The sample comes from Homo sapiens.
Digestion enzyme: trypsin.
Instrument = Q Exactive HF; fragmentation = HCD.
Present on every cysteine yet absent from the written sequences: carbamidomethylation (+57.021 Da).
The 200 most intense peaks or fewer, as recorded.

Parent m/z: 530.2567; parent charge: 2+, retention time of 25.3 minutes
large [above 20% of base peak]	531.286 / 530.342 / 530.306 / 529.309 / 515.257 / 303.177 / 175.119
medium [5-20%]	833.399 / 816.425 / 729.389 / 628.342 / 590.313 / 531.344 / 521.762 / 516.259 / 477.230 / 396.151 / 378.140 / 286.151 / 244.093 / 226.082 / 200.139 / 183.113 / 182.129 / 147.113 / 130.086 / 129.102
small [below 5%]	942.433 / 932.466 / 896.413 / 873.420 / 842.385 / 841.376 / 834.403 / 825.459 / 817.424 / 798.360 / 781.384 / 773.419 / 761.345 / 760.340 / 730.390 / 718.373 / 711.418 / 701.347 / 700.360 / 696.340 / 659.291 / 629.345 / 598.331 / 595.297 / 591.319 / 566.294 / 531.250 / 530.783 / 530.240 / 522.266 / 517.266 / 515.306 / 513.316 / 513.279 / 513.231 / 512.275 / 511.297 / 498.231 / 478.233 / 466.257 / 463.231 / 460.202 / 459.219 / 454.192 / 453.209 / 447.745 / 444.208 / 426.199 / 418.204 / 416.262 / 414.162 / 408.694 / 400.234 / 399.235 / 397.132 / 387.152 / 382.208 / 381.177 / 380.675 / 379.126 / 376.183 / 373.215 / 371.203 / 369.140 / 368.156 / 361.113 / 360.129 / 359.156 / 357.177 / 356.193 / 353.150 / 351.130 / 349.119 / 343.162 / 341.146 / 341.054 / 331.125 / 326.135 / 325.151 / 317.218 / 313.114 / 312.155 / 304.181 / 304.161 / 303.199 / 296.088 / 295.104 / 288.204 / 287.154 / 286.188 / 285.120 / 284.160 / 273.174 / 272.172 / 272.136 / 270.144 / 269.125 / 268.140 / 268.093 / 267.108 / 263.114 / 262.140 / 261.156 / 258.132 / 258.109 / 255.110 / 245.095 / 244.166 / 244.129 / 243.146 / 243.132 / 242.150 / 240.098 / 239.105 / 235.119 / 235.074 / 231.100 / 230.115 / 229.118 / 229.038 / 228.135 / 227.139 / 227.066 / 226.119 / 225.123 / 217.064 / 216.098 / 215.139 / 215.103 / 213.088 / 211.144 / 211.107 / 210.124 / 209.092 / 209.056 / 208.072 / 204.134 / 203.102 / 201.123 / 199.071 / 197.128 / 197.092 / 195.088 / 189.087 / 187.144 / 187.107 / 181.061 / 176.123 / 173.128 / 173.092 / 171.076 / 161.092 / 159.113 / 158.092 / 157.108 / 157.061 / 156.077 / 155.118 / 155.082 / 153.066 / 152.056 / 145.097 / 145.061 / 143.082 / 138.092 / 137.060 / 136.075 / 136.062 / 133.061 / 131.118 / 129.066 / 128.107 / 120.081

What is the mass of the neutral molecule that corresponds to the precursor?
The expression (m/z − 1.00728) × 2 evaluates to 1058.499 Da.

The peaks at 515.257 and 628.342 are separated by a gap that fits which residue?
Delta = 113.085; match: leucine or isoleucine (L/I) (residue mass 113.084).

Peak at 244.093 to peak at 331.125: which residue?
A gap of 87.032 fits serine (S), residue mass 87.032.

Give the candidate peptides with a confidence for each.
1. ENSTIPDQR, 0.99

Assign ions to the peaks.
m/z 157.108: y1-H2O
m/z 158.092: y1-NH3
m/z 175.119: y1
m/z 176.123: y1 M+1
m/z 216.098: a2
m/z 226.082: b2-H2O
m/z 227.066: b2-NH3
m/z 244.093: b2
m/z 245.095: b2 M+1
m/z 258.132: y4^2+
m/z 286.151: y2-NH3
m/z 287.154: y2-NH3 M+1
m/z 303.177: y2
m/z 304.181: y2 M+1
m/z 313.114: b3-H2O
m/z 331.125: b3
m/z 341.146: internal PDQ
m/z 356.193: y6-H2O^2+
m/z 414.162: b4-H2O
m/z 418.204: y3
m/z 498.231: y4-NH3
m/z 515.257: y4
m/z 516.259: y4 M+1
m/z 517.266: y4 M+2
m/z 628.342: y5
m/z 629.345: y5 M+1
m/z 729.389: y6
m/z 730.390: y6 M+1
m/z 816.425: y7
m/z 817.424: y7 M+1
Further peaks fit a co-eluting peptide: QVDQLTNDK/2 at m/z 530.77, with y1 147.113, b2 228.135, y2 262.140, b3 343.162, y3 376.183, y4 477.230, y5 590.313, y6 718.373, y7 833.399, y8 932.466